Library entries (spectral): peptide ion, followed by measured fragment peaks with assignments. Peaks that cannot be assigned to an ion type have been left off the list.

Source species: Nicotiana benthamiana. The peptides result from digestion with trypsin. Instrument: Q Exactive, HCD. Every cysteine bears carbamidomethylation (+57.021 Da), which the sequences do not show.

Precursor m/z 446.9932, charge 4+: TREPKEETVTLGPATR
155.080 7 internal GP
158.091 7 y1-NH3
169.096 7 internal PA
171.111 8 internal LG
173.092 11 internal AT
173.128 15 internal TV-CO
175.119 31 y1
183.112 4 internal TV-H2O
187.144 13 internal TL-CO
201.124 11 internal TV
215.137 9 internal TL
222.632 53 y4^2
226.116 4 internal GPA
241.128 9 b2-NH3
251.141 11 y5^2
258.154 7 b2
259.138 5 y2-NH3
276.167 12 y2
330.173 5 y3-NH3
347.203 49 y3
359.202 4 a3
387.200 18 b3
391.200 5 b10^3
426.714 4 b7-H2O^2
427.224 8 y4-NH3
435.715 5 b7^2
444.256 79 y4
477.236 12 b8-H2O^2
484.252 12 b4
486.240 27 b8^2
501.277 100 y5
526.773 11 b9-H2O^2
527.268 9 b9-NH3^2
535.776 14 b9^2
577.293 18 b10-H2O^2
586.296 7 b10^2
612.340 9 b5
614.362 27 y6
715.402 10 y7
741.380 7 b6
746.375 5 b14-H2O^2
870.420 9 b7
953.461 5 b8-H2O
971.473 6 b8
Confidence: 99%

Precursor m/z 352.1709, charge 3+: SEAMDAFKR
158.092 5 y1-NH3
173.092 5 internal EA-CO
175.090 31 internal AM-CO
175.119 40 y1
183.077 4 internal EA-H2O
187.071 2 internal DA
189.087 47 a2
199.071 2 b2-H2O
201.086 2 internal EA
203.085 8 internal AM
217.082 14 b2
219.080 3 internal MD-CO
225.645 3 y3^2
247.075 8 internal MD
261.163 11 y4^2
286.186 5 y2-NH3
303.214 13 y2
318.112 11 internal AMD
318.676 12 y5^2
375.191 2 y6-H2O^2
384.197 17 y6^2
419.716 8 y7^2
433.256 3 y3-NH3
450.282 22 y3
475.230 4 y8-H2O^2
504.289 6 y4-NH3
521.319 47 y4
618.336 4 y5-H2O
619.322 8 y5-NH3
636.346 100 y5
767.387 18 y6
838.420 2 y7
Confidence: 99%

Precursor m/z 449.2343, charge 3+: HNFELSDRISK
234.146 22 y2
235.081 16 b2-NH3
252.110 73 b2
353.197 12 y6^2
381.165 31 b3-H2O
391.159 16 internal NFE
399.177 50 b3
409.738 13 y7^2
443.562 10 p-NH3^3
500.231 44 b8^2
503.330 17 y4
511.194 11 b4-NH3
528.219 92 b4
547.797 22 y9^2
604.813 15 y10^2
618.359 25 y5
687.381 28 y6-H2O
688.363 33 y6-NH3
705.387 100 y6
818.472 56 y7
947.512 33 y8
Confidence: 99%

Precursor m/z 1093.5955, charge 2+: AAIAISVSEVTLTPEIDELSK
173.129 3 internal IS-CO
201.122 3 internal IS
234.144 6 y2
254.150 5 internal AIS-H2O
256.165 28 b3
272.160 4 internal AIS
299.207 6 a4
327.202 60 b4
340.185 4 internal PEI
369.251 5 internal AIAI
412.291 8 a5
440.285 13 b5
476.267 8 y4
509.309 7 b6-H2O
527.320 10 b6
584.256 11 internal PEIDE
591.298 12 y5
608.377 16 b7-H2O
704.380 10 y6
824.451 9 b9-H2O
842.459 3 b9
930.476 100 y8
941.528 5 b10
1024.561 12 b11-H2O
1031.520 67 y9
1144.611 24 y10
1245.655 58 y11
1327.697 13 y12-NH3
1344.727 32 y12
1473.765 15 y13
1560.797 60 y14
1659.876 13 y15
1746.897 33 y16
Confidence: 99%

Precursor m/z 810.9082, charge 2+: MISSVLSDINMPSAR
175.118 18 y1
217.137 54 a2
245.131 26 b2
256.129 15 internal PSA
274.140 10 internal SSV
332.165 8 b3
359.174 7 internal INM
387.169 8 internal MPSA
387.223 6 internal ISSV
401.185 19 b4-H2O
413.217 8 y4-NH3
419.195 7 b4
430.241 32 y4
490.271 8 a5
500.253 15 b5-H2O
518.263 9 b5
561.287 10 y5
675.324 19 y6
788.410 25 y7
903.437 29 y8
973.454 5 y9-NH3
990.467 85 y9
1085.529 5 y10-H2O
1103.550 100 y10
1202.625 17 y11
1289.660 17 y12
1358.662 5 y13-H2O
1376.684 49 y13
Confidence: 99%

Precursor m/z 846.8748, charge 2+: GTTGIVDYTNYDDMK
159.077 10 b2
171.112 5 internal GI
185.164 3 internal IV-CO
213.159 6 internal IV
216.097 4 internal TN
242.113 16 b3-H2O
254.149 5 internal TGI-H2O
272.160 12 internal TGI
278.152 13 y2
299.135 33 b4-H2O
317.145 20 b4
328.189 5 internal IVD
393.179 12 y3
402.234 22 a5
412.218 24 b5-H2O
430.228 14 b5
508.211 14 y4
511.287 9 b6-H2O
671.269 11 y5
785.313 19 y6
886.359 33 y7
1049.418 39 y8
1164.449 78 y9
1245.506 6 y10-H2O
1263.518 100 y10
1376.599 8 y11
1433.616 15 y12
1534.677 4 y13
Confidence: 99%